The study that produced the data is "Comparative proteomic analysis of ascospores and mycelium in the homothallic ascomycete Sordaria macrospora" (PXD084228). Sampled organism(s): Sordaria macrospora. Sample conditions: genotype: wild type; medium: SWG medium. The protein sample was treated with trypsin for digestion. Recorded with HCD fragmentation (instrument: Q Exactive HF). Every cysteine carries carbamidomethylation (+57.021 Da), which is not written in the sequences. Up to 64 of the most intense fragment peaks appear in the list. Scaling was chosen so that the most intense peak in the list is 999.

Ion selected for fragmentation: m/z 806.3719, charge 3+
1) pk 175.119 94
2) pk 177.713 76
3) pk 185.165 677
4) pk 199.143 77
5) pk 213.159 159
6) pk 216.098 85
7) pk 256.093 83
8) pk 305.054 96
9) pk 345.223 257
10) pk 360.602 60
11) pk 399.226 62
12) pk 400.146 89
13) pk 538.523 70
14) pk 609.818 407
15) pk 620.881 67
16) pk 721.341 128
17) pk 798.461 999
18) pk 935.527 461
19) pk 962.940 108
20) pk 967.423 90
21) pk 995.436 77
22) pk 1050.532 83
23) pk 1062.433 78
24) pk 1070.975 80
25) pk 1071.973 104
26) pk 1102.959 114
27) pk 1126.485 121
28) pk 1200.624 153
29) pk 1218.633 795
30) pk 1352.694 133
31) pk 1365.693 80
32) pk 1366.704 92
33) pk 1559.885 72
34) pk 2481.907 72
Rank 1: VLDTGGSDM[Oxidation]CFPADHPGWLGLR
Reliability: probable
Molecular formula: C105H157N29O33S2; Calculated mass: 2416.0940 Da; Cleavages seen: 8 of 21; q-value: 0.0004; Stretches of unproven order: V1-L2, D3-C10, P12-A13, P16-L19, G20-L21
Fragment assignments: y1+ +R 175.12, y3+ +GL 345.22, y7+ 798.46, y8+ +H 935.53, y9+ +D 1050.53, y11+ +PA 1218.63, y11++ 609.82, y12+ +F 1365.69, y20++ 1102.96, b2+ +VL 213.16, y11-H2O+ 1200.62, y20-CH4SO++ 1070.98, a2+ 185.17, internal TGG 216.10, y12+ 13C 1366.70